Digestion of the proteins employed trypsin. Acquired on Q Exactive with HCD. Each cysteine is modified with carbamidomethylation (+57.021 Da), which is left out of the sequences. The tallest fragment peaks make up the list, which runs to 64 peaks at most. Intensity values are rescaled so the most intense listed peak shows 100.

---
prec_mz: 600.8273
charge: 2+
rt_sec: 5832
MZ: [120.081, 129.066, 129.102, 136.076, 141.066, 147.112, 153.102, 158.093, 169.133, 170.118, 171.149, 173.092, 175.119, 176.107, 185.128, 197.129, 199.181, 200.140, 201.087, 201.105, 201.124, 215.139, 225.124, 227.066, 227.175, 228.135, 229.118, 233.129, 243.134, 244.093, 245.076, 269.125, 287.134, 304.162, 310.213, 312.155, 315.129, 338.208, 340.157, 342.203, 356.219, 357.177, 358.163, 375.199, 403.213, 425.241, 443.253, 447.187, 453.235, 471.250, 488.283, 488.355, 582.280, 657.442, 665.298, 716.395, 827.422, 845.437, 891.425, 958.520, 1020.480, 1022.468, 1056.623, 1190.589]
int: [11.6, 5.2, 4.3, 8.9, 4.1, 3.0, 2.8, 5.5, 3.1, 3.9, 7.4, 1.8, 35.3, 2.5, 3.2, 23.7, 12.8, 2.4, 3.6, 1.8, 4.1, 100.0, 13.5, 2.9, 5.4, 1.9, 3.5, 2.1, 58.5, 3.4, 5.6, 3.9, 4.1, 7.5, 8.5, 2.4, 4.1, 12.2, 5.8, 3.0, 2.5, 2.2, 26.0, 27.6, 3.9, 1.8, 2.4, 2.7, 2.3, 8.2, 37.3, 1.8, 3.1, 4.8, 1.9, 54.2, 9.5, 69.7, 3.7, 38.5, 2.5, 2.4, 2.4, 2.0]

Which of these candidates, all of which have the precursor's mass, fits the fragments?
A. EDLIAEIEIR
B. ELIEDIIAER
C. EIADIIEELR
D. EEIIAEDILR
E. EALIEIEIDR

B
b and y ions matched: 4 for A, 9 for B, 3 for C, 2 for D and 2 for E.

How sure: 99%
What each peak is:
y1-NH3	158.093
AE-CO internal	173.092
y1	175.119
IA internal	185.128
LI-CO internal	199.181
AE internal	201.087
DI-CO internal	201.124
a2	215.139
b2-H2O	225.124
ED-H2O internal	227.066
LI internal	227.175
DI internal	229.118
b2	243.134
ED internal	245.076
y2-NH3	287.134
y2	304.162
b3-H2O	338.208
DII internal	342.203
b3	356.219
IED internal	358.163
y3	375.199
y4	488.283
b5-H2O	582.280
y6	716.395
y7-H2O	827.422
y7	845.437
y8	958.520